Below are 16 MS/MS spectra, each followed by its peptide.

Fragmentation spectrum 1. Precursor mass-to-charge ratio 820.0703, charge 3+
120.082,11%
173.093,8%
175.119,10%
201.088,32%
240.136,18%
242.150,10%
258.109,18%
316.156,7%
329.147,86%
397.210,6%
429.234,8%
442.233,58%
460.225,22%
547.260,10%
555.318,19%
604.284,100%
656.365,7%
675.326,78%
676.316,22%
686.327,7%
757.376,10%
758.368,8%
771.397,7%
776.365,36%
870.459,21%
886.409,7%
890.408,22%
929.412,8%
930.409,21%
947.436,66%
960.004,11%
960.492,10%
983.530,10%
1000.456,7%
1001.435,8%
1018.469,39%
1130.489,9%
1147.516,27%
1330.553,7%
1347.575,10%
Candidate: AEQLITDVLQEAEAGNTAGSGGGGGR [0.99]
Calculated mass: 2457.1732 Da
Fragment annotation: 175.119 y1; 460.225 y6; 547.260 y7; 604.284 y8; 675.326 y9; 776.365 y10; 890.408 y11; 947.436 y12; 1018.469 y13; 1147.516 y14; 1347.575 y16; 201.088 b2; 329.147 b3; 442.233 b4; 555.318 b5; 656.365 b6; 771.397 b7; 870.459 b8; 983.530 b9; 758.368 y10-H2O; 929.412 y12-H2O; 930.409 y12-NH3; 1000.456 y13-H2O; 1001.435 y13-NH3; 1130.489 y14-NH3; 1330.553 y16-NH3; 173.093 a2; 242.150 int(QL); 258.109 int(EQ); 429.234 int(ITDV)

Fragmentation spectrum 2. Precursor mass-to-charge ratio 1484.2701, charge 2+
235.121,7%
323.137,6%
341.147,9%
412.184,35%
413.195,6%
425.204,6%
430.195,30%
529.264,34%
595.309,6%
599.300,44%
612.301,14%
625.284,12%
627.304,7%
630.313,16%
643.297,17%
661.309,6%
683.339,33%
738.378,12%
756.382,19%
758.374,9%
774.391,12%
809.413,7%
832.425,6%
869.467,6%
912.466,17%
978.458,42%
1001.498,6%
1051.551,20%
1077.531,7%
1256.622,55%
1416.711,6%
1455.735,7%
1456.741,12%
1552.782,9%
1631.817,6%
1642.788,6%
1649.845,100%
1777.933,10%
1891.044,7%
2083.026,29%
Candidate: (ac)-AASSAVTANYVLKPPPFALDALEPHMSK [0.90]
Calculated mass: 2966.5212 Da
Fragment annotation: 599.300 y5; 912.466 y8; 1455.735 y13; 1552.782 y14; 1649.845 y15; 1777.933 y16; 430.195 b5; 529.264 b6; 630.313 b7; 978.458 b10; 1077.531 b11; 341.147 b4-H2O; 412.184 b5-H2O; 612.301 b7-H2O; 683.339 b8-H2O; 235.121 int(PH)

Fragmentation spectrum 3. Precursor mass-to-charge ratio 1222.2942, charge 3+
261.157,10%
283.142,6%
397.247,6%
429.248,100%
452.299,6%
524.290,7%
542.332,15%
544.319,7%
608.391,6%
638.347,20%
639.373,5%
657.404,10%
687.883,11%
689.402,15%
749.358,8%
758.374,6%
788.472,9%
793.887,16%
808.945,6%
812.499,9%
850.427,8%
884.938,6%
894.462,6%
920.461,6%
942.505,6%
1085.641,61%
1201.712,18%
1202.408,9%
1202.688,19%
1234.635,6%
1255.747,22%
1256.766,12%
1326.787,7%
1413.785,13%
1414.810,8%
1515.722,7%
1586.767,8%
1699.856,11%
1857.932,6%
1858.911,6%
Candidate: RPVVGVGC(cam)ASTGDTSAALSAYC(cam)ASAGIPSIVFLPANK [0.90]
Calculated mass: 3663.8389 Da
Fragment annotation: 261.157 y2; 429.248 y4; 542.332 y5; 689.402 y6; 788.472 y7; 1085.641 y10; 1255.747 y12; 1326.787 y13; 452.299 b4; 608.391 b6; 1515.722 b16; 758.374 b16++; 1586.767 b17; 793.887 b17++; 1699.856 b18; 850.427 b18++; 1857.932 b20; 749.358 b16-H2O++; 884.938 b19-H2O++; 920.461 b20-H2O++; 283.142 int(PAN); 397.247 int(PSIV); 544.319 int(PSIVF); 657.404 int(PSIVFL)

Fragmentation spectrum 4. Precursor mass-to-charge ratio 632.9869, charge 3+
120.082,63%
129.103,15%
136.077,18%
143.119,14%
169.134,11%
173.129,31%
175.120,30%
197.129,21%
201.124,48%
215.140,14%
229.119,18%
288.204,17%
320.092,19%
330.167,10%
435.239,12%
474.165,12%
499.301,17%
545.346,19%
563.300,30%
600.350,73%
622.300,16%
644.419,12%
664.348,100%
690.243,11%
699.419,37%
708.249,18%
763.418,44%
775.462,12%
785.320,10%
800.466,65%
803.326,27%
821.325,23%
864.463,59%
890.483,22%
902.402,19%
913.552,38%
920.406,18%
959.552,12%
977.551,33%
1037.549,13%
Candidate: DGM(ox)TATDLVLTVTQM(ox)LR [0.99]
Calculated mass: 1895.9333 Da; Source protein: Aconitate hydratase 1 (ACO1, Q42560); Taxon: Arabidopsis thaliana
Fragment annotation: 175.120 y1; 288.204 y2; 435.239 y3; 563.300 y4; 664.348 y5; 763.418 y6; 864.463 y7; 977.551 y8; 320.092 b3; 708.249 b7; 920.406 b9; 499.301 y4-CH4SO; 600.350 y5-CH4SO; 699.419 y6-CH4SO; 800.466 y7-CH4SO; 913.552 y8-CH4SO; 474.165 b5-H2O; 690.243 b7-H2O; 803.326 b8-H2O; 902.402 b9-H2O; 173.129 int(TV-CO); 197.129 int(LT-H2O); 201.124 int(TV); 215.140 int(LT); 229.119 int(DL); 330.167 int(TDL)

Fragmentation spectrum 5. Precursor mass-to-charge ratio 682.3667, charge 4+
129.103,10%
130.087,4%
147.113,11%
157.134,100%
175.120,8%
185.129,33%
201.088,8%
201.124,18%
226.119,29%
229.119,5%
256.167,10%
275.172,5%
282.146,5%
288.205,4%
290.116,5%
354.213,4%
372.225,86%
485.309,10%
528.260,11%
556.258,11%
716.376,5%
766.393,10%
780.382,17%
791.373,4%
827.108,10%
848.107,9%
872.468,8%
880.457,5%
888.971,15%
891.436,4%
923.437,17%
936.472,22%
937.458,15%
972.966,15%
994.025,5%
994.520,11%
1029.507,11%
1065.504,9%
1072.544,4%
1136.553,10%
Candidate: AIAIM(ox)SHPIPNTNDSHSVQVIIPQK [0.90]
Calculated mass: 2725.4221 Da; Source protein: Guanosine nucleotide diphosphate dissociation inhibitor 2 (GDI2, O24653); Taxon: Arabidopsis thaliana
Fragment annotation: 147.113 y1; 275.172 y2; 372.225 y3; 485.309 y4; 888.971 y16++; 848.107 y23+++; 185.129 b2; 256.167 b3; 129.103 y1-H2O; 130.087 y1-NH3; 354.213 y3-H2O; 880.457 y16-NH3++; 157.134 a2; 226.119 int(PQ)

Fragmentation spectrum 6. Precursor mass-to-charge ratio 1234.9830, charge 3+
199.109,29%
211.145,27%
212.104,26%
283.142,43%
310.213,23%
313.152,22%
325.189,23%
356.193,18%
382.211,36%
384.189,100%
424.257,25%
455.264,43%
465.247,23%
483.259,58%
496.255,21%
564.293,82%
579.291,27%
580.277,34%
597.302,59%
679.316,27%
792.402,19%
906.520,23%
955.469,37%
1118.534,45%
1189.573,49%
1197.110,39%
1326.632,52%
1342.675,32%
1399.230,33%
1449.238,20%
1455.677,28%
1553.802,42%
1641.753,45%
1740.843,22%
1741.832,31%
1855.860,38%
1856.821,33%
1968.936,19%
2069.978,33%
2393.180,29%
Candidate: TPNAVNPLVLGSFPLLTIDVWEHAYYLDFQNR [0.99]
Calculated mass: 3701.8882 Da; Source protein: Superoxide dismutase [Fe] 1, chloroplastic (FSD1, P21276); Taxon: Arabidopsis thaliana
Fragment annotation: 564.293 y4; 679.316 y5; 792.402 y6; 955.469 y7; 1118.534 y8; 1189.573 y9; 1326.632 y10; 1455.677 y11; 1641.753 y12; 1740.843 y13; 1855.860 y14; 1968.936 y15; 2069.978 y16; 2393.180 y19; 1197.110 y19++; 1342.675 y22++; 1399.230 y23++; 1553.802 y26++; 199.109 b2; 313.152 b3; 384.189 b4; 483.259 b5; 597.302 b6; 906.520 b9; 465.247 b5-H2O; 579.291 b6-H2O; 580.277 b6-NH3; 356.193 a4; 455.264 a5; 211.145 int(PL); 212.104 int(PN); 283.142 int(PNA); 310.213 int(PLV); 325.189 int(NPL); 382.211 int(PNAV); 424.257 int(VNPL); 496.255 int(PNAVN); 1741.832 y13 M+1

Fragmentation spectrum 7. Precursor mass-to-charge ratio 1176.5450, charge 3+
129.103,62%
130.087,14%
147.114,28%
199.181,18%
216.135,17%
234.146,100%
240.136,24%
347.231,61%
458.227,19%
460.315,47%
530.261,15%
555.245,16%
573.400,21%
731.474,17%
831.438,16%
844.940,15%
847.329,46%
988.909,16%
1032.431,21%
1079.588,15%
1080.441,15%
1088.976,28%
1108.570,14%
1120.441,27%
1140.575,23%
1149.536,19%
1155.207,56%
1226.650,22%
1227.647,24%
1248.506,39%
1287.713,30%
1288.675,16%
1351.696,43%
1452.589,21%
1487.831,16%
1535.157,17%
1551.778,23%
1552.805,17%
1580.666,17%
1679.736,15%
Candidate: KEAENC(cam)DC(cam)LQGFQVC(cam)HSLGGGTGSGM(ox)GTLLISK [0.99]
Calculated mass: 3526.5949 Da
Fragment annotation: 147.114 y1; 234.146 y2; 347.231 y3; 460.315 y4; 573.400 y5; 731.474 y7; 1079.588 y11; 1351.696 y15; 844.940 y18++; 1140.575 y23++; 458.227 b4; 847.329 b7; 1120.441 b9; 1248.506 b10; 1452.589 b12; 1580.666 b13; 1679.736 b14; 988.909 b16++; 1032.431 b17++; 1088.976 b18++; 129.103 y1-H2O; 130.087 y1-NH3; 216.135 y2-H2O; 1108.570 y23-CH4SO++; 240.136 b2-H2O; 555.245 b5-NH3; 1080.441 b18-NH3++; 1155.207 parent-CH4SO+++

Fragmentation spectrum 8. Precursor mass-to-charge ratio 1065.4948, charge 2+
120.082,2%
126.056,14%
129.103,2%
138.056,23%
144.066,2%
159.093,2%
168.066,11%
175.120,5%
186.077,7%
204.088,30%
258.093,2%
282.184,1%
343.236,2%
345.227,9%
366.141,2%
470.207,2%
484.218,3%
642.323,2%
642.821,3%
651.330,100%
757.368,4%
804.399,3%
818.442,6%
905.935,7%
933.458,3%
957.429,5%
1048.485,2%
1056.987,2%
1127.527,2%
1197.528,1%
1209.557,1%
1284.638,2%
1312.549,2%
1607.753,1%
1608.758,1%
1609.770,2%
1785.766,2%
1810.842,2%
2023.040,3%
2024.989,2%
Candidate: (pyro)-QAGFTEPDPRDDLSGTDVAR [0.90]
Calculated mass: 2128.9661 Da
Fragment annotation: 175.120 y1; 345.227 y3; 818.442 y8; 933.458 y9; 1048.485 y10; 651.330 y12++; 757.368 y14++; 1197.528 b11; 1312.549 b12; 1785.766 b17; 1284.638 y12-NH3; 642.323 y12-H2O++; 642.821 y12-NH3++; 470.207 b5-H2O; 1056.987 parent-NH3++; 484.218 int(DPRD); 120.082 F immonium

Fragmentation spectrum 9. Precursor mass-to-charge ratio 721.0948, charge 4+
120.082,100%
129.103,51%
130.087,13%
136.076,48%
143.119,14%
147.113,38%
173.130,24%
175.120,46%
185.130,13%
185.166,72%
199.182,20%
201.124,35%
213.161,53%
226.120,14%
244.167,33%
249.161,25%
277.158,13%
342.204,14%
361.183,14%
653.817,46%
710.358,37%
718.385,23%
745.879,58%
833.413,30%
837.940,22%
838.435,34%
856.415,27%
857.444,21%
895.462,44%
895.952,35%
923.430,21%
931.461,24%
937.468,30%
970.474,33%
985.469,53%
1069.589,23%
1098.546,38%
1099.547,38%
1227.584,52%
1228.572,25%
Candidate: DSSGPTTDM(ox)LADALAIAQHHDAVSGTQR [0.90]
Calculated mass: 2880.3308 Da
Fragment annotation: 175.120 y1; 718.385 y7; 833.413 y8; 970.474 y9; 653.817 y12++; 710.358 y13++; 745.879 y14++; 837.940 y16++; 895.462 y17++; 838.435 y16++ M+1

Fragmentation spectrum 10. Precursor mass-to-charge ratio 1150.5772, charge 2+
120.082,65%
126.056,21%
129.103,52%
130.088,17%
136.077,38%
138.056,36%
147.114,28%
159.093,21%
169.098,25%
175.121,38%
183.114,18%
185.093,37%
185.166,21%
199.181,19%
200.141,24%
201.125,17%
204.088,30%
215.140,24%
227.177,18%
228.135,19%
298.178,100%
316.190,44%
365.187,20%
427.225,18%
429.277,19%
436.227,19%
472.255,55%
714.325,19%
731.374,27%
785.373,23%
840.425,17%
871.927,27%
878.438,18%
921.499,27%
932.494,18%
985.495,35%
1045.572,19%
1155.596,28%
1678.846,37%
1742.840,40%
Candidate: TTLIEPTSGNMGISLAFMAAM(ox)K [0.90]
Calculated mass: 2299.1262 Da
Fragment annotation: 147.114 y1; 365.187 y3; 436.227 y4; 714.325 y6; 785.373 y7; 985.495 y9; 1155.596 y11; 1742.840 y17; 871.927 y17++; 316.190 b3; 429.277 b4; 129.103 y1-H2O; 130.088 y1-NH3; 921.499 y9-CH4SO; 1678.846 y17-CH4SO; 185.093 b2-H2O; 298.178 b3-H2O; 183.114 int(IS-H2O); 199.181 int(LI-CO); 201.125 int(IS); 215.140 int(TL); 227.177 int(LI); 120.082 F immonium

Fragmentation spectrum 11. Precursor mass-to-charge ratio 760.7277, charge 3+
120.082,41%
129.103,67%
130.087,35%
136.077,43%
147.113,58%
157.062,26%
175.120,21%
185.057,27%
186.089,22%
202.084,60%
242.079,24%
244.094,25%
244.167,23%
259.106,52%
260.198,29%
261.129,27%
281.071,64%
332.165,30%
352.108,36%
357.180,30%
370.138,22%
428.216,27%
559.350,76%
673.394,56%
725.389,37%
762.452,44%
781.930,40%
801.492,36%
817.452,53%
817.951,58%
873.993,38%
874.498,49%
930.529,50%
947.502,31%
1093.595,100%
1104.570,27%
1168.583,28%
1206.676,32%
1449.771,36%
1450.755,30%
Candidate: SNGQM(ox)LAINEIYEKNPTTIK [0.99]
Calculated mass: 2279.1467 Da
Fragment annotation: 147.113 y1; 260.198 y2; 559.350 y5; 673.394 y6; 801.492 y7; 930.529 y8; 1093.595 y9; 1206.676 y10; 1449.771 y12; 725.389 y12++; 781.930 y13++; 817.452 y14++; 873.993 y15++; 947.502 y16++; 202.084 b2; 259.106 b3; 129.103 y1-H2O; 130.087 y1-NH3; 185.057 b2-NH3; 242.079 b3-NH3; 370.138 b4-NH3; 186.089 int(GQ); 244.094 int(NE); 261.129 int(M(ox)L); 332.165 int(M(ox)LA); 357.180 int(INE); 428.216 int(AINE); 136.077 Y immonium; 817.951 y14++ M+1; 874.498 y15++ M+1

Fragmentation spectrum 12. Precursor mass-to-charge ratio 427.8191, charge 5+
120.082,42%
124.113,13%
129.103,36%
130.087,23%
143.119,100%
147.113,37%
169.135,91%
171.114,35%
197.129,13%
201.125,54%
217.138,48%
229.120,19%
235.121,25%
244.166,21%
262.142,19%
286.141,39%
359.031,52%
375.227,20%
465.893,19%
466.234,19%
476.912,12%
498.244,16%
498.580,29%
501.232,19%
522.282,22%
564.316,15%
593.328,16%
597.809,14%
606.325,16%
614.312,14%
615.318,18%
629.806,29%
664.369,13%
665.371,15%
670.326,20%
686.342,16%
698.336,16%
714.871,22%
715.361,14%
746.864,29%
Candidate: IMGLDLPHGGHLSHGFM(ox)TAK [0.90]
Calculated mass: 2134.0452 Da
Fragment annotation: 147.113 y1; 466.234 y4; 670.326 y6; 629.806 y12++; 698.336 y13++; 465.893 y13+++; 746.864 y14++; 498.244 y14+++; 129.103 y1-H2O; 130.087 y1-NH3; 201.125 y2-NH3; 606.325 y6-CH4SO; 597.809 y12-CH4SO++; 217.138 a2; 286.141 int(GLD); 120.082 F immonium

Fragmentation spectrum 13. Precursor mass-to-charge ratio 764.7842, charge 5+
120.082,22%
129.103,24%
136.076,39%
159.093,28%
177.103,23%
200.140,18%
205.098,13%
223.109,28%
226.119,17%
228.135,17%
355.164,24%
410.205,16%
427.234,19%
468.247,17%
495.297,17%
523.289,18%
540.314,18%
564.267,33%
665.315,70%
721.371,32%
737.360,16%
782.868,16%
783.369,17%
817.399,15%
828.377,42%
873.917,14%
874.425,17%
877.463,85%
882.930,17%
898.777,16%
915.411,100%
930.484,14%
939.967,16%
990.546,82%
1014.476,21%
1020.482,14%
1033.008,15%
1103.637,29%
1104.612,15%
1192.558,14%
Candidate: NIIHGSDGPETAKDEISLWFKPQELVSYTSNSEK [0.90]
Calculated mass: 3818.8639 Da
Fragment annotation: 564.267 y5; 665.315 y6; 828.377 y7; 915.411 y8; 1014.476 y9; 228.135 b2; 737.360 b7; 1020.482 b10; 1192.558 b12; 782.868 b15++; 882.930 b17++; 129.103 y1-H2O; 873.917 b17-H2O++; 874.425 b17-NH3++; 200.140 a2; 226.119 int(PQ); 355.164 int(PQE); 468.247 int(PQEL); 120.082 F immonium; 136.076 Y immonium; 159.093 W immonium; 783.369 b15++ M+1

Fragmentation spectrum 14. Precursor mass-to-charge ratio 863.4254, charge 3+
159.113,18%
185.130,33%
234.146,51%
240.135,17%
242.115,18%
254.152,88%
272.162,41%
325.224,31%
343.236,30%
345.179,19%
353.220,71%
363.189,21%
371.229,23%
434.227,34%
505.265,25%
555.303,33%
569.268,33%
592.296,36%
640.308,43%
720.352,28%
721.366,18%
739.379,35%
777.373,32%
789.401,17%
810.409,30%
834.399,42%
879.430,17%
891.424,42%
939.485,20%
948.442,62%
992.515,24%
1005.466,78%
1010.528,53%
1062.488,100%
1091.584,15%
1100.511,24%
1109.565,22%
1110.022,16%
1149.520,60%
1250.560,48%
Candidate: LASVPSGGGGGVAVASATSGGGGGGGASAAESK [0.99]
Calculated mass: 2587.2474 Da; Source protein: Large ribosomal subunit protein P2y (RPP2B, Q9SLF7); Taxon: Arabidopsis thaliana
Fragment annotation: 234.146 y2; 363.189 y3; 434.227 y4; 505.265 y5; 592.296 y6; 720.352 y8; 777.373 y9; 834.399 y10; 891.424 y11; 948.442 y12; 1005.466 y13; 1062.488 y14; 1149.520 y15; 1250.560 y16; 185.130 b2; 272.162 b3; 371.229 b4; 939.485 b12; 1010.528 b13; 345.179 y3-H2O; 1100.511 y29-H2O++; 254.152 b3-H2O; 353.220 b4-H2O; 992.515 b13-H2O; 1091.584 b14-H2O; 343.236 a4; 242.115 int(PSG)

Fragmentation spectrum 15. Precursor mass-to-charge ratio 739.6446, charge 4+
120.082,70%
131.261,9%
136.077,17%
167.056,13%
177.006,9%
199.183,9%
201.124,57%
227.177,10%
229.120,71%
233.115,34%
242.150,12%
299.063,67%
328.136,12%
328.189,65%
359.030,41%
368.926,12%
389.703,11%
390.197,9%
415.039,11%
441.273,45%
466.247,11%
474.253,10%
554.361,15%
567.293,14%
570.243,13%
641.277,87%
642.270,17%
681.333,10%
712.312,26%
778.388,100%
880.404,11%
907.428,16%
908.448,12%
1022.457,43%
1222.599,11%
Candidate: DLVLLLFETALLTSGFSLDEPNTFGSR [0.90]
Calculated mass: 2954.5277 Da
Fragment annotation: 466.247 y4; 567.293 y5; 681.333 y6; 778.388 y7; 389.703 y7++; 907.428 y8; 1022.457 y9; 1222.599 y11; 229.120 b2; 328.189 b3; 441.273 b4; 554.361 b5; 201.124 a2; 199.183 int(LL-CO); 227.177 int(LL); 120.082 F immonium

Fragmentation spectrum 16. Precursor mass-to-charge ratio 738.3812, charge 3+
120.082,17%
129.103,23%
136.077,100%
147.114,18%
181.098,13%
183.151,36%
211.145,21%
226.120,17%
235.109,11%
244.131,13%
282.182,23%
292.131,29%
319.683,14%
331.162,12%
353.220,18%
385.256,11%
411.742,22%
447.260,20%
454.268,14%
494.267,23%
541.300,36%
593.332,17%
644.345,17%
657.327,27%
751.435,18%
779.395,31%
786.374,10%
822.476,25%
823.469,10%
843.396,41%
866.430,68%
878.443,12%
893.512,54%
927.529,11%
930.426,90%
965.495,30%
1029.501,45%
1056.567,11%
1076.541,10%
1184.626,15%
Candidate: DKSPLPIAAYQVSGEYSM(ox)IK [0.99]
Calculated mass: 2212.1086 Da
Fragment annotation: 147.114 y1; 494.267 y4; 657.327 y5; 786.374 y6; 843.396 y7; 930.426 y8; 1029.501 y9; 244.131 b2; 331.162 b3; 541.300 b5; 319.683 b6++; 751.435 b7; 822.476 b8; 411.742 b8++; 893.512 b9; 447.260 b9++; 1056.567 b10; 1184.626 b11; 129.103 y1-H2O; 593.332 y5-CH4SO; 866.430 y8-CH4SO; 965.495 y9-CH4SO; 779.395 y14-H2O++; 226.120 b2-H2O; 183.151 int(PL-CO); 211.145 int(PL); 235.109 int(AY); 282.182 int(PIA); 292.131 int(YQ); 353.220 int(PIAA); 644.345 int(PIAAYQ); 136.077 Y immonium

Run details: Species: Arabidopsis thaliana. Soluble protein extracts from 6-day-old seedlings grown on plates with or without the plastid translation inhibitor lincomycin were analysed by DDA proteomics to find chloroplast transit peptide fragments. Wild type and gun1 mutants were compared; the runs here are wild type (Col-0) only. Proteins were proteolysed with trypsin. Instrument used: Q Exactive.